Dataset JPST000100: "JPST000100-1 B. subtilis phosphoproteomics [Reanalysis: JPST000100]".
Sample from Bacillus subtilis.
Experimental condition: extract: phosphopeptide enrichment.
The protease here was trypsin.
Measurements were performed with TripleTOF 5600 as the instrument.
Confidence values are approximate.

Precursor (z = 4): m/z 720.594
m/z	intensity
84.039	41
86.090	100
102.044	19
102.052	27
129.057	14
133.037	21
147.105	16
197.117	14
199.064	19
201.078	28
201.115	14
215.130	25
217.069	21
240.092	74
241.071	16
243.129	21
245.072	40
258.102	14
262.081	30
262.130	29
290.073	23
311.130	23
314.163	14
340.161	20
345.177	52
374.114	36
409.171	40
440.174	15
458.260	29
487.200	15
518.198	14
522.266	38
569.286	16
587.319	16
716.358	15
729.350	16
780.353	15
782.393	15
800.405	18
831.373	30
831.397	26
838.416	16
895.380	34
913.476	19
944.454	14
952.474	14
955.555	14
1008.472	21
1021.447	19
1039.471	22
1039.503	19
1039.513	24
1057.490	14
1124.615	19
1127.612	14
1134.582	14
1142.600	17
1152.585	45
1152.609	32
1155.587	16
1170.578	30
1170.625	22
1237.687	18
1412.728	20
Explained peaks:
409.171	y3
522.266	y4
780.353	y6
895.380	y7
1008.472	y8
1057.490	b9
1170.578	b10
1412.728	b12
716.358	y6-64
311.130	b3-18
440.174	b4-18
838.416	b7-18
952.474	b8-18
1039.471	b9-18
1152.585	b10-18
518.198	internal-C(cam)ELD
Best hit: EQAEELRNSLIEAVC(cam)ELDEELM(ox)DK - 90%
PTMs: carbamidomethylation on C15 and oxidation on M22; Formula: C118H195N31O48S2; Bonds covered: 8 of 23; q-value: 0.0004; Source protein: Elongation factor G (fusA, P80868); Organism: Bacillus subtilis; Observed mass: 2878.347 Da; Stretches of unproven order: E1-S9, I11-E12, A13-E16, M22-K24